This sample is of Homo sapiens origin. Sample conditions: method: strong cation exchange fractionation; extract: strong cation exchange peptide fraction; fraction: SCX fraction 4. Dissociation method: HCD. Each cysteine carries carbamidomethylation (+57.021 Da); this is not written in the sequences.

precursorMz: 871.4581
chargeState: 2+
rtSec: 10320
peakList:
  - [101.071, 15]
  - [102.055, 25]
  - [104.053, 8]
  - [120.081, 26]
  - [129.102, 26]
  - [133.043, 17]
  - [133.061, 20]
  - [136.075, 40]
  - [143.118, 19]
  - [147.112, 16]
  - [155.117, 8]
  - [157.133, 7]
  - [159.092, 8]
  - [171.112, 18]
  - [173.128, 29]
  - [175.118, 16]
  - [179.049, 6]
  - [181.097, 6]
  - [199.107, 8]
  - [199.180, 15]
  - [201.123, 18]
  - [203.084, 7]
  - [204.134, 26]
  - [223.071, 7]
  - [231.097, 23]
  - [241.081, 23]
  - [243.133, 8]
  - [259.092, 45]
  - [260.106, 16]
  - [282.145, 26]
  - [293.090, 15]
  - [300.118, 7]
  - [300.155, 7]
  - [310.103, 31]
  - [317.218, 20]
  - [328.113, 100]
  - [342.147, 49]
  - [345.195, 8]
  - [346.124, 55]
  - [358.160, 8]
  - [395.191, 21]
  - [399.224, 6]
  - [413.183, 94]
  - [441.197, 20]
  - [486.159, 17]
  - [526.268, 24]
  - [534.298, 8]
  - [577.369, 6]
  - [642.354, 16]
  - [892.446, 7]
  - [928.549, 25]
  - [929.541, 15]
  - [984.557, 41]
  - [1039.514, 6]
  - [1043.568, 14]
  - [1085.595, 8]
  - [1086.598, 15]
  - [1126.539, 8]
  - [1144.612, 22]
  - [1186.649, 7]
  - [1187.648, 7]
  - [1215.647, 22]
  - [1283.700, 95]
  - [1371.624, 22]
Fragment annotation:
147.112	y1
204.134	y2
317.218	y3
577.369	y5
984.557	y8
1085.595	y9
1186.649	y10
1283.700	y11
642.354	y11 2+
259.092	b2
346.124	b3
129.102	y1-H2O
534.298	y9-H2O 2+
241.081	b2-H2O
328.113	b3-H2O
441.197	b4-H2O
102.055	a1
231.097	a2
143.118	int. LG-CO
171.112	int. LG
173.128	int. SL-CO
181.097	int. PT-H2O
199.107	int. PT
201.123	int. SL
282.145	int. PTT-H2O
300.155	int. PTT
399.224	int. SLPT
120.081	immonium F
136.075	immonium Y
1187.648	y10 isotope
Interpretation: EESLPTTPFYFILGK, secure, 99%
Mods: none | Chemical formula: C84H124N16O24 | Theoretical neutral mass: 1740.8974 Da | From protein: WD repeat-containing protein 75 (WDR75, Q8IWA0) | Protein positions: 687-701 | Organism: Homo sapiens